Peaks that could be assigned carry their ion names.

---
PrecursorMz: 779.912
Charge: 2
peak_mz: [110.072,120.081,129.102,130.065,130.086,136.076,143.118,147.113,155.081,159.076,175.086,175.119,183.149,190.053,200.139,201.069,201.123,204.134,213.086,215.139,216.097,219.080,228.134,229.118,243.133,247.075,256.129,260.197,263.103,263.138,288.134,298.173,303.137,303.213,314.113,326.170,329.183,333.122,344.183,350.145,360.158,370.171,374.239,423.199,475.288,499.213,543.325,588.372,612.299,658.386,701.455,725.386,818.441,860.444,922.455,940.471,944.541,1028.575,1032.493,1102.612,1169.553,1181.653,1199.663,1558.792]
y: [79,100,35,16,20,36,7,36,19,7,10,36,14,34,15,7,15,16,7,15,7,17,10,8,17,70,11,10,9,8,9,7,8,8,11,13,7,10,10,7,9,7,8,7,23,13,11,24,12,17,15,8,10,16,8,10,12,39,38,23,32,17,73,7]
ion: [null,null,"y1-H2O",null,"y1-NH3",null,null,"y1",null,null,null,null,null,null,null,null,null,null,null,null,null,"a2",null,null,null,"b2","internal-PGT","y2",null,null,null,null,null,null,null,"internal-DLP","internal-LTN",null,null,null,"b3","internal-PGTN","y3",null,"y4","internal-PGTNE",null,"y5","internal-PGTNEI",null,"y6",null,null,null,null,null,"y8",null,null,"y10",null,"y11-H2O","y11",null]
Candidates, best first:
1) MDLPGTNEILTNIK (0.99)
Molecular formula: C67H115N17O23S
Calculated monoisotopic mass: 1557.8072 Da
Intensity explained: 38%
Cleavages seen: 10 of 13
Measured neutral mass: 1557.809 Da
Order taken from the database: M1-D2, G5-T6, N7-E8

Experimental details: Species in the dataset: Spodoptera frugiperda and Trichoplusia ni. Sample details: strain: Sf21; material: cells; extract: tryptic peptides, high pH reversed-phase prefractionated; method: MaxQuant Andromeda peak list, HCD FTMS. The peptides result from digestion with trypsin. Fragments with a clear isotope pattern were recalculated as singly charged ions.